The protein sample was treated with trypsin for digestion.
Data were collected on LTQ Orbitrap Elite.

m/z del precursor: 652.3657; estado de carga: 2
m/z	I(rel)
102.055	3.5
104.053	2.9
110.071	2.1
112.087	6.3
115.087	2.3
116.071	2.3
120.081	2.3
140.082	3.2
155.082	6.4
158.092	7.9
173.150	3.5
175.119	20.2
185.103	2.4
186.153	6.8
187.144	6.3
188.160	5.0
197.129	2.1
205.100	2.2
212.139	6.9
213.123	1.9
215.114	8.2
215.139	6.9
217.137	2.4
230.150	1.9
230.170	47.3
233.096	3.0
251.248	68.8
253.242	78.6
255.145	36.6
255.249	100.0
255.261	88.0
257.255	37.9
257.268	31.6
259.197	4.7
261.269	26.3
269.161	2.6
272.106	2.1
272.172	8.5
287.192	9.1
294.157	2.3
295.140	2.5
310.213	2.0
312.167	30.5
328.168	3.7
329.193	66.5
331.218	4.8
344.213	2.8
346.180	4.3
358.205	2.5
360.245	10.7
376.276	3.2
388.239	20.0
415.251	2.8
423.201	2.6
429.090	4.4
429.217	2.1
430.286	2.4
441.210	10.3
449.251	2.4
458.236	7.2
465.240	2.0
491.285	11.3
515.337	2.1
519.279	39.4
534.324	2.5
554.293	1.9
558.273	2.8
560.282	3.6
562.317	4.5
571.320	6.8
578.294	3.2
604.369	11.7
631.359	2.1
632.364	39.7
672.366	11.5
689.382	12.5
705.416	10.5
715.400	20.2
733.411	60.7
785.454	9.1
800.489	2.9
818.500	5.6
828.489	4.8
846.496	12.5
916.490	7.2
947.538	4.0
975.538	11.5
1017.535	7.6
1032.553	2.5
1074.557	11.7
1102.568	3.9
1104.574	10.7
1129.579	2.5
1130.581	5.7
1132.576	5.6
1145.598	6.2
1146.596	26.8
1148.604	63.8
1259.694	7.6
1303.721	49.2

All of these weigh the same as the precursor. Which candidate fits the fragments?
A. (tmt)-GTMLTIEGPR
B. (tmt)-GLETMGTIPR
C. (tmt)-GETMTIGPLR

Which one? A, (tmt)-GTMLTIEGPR. b and y ion matches: 17 for A, 5 for B and 3 for C.

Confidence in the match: very strong
Fragment assignments:
- imm(E), 102.06
- imm(M), 104.05
- imm(R-NH3), 112.09
- y1-NH3, 158.09
- y1, 175.12
- intact tag, 230.17
- y2-NH3, 255.15
- a1, 259.20
- y2, 272.17
- b1, 287.19
- y3-NH3, 312.17
- int(TML-H2O), 328.17
- y3, 329.19
- int(TML), 346.18
- a2, 360.25
- b2, 388.24
- y4-NH3, 441.21
- y4, 458.24
- a3, 491.29
- b3, 519.28
- y5-NH3, 554.29
- y5, 571.32
- a4, 604.37
- b4, 632.36
- y6, 672.37
- a5, 705.42
- b5-H2O, 715.40
- b5, 733.41
- y7, 785.45
- a6, 818.50
- b6-H2O, 828.49
- b6, 846.50
- y8, 916.49
- a7, 947.54
- b7, 975.54
- y9, 1017.54
- b8, 1032.55
- parent, 1303.72